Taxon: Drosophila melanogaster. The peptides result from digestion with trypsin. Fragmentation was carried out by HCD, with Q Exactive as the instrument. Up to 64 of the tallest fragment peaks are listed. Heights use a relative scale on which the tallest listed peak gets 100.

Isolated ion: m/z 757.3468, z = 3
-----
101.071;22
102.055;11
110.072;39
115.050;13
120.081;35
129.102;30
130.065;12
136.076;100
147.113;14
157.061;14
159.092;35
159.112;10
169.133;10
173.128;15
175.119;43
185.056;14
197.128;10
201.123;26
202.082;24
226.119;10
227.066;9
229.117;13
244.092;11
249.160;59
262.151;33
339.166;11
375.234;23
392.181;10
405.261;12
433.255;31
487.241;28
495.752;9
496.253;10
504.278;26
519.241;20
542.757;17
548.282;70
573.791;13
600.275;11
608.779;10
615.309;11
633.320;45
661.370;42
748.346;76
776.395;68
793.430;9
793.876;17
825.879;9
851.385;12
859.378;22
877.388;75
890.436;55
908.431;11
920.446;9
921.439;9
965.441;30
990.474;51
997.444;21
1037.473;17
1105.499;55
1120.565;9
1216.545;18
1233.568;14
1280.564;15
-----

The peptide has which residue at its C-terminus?
It is arginine (R).

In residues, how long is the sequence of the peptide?
18 residues long.

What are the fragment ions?
175.119  y1 +R
262.151  y2 +S
375.234  y3 +I
504.278  y4 +E
633.320  y5 +E
748.346  y6 +D
877.388  y7 +E
990.474  y8 +L
1105.499  y9 +D
1233.568  y10 +Q
433.255  b3 +RYI
548.282  b4 +D
661.370  b5 +L
776.395  b6 +D
890.436  b7 +N
1037.473  b8 +M(ox)
519.241  b8(2+)
1280.564  b10 +QD
615.309  y5-H2O
859.378  y7-H2O
405.261  a3
173.128  int IS-CO
201.123  int IS
229.117  int ID
244.092  int QD
392.181  int YID
101.071  imm Q
102.055  imm E
136.076  imm Y

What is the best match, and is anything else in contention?
- RYIDLDNM(ox)QDLEDEEISR | 99%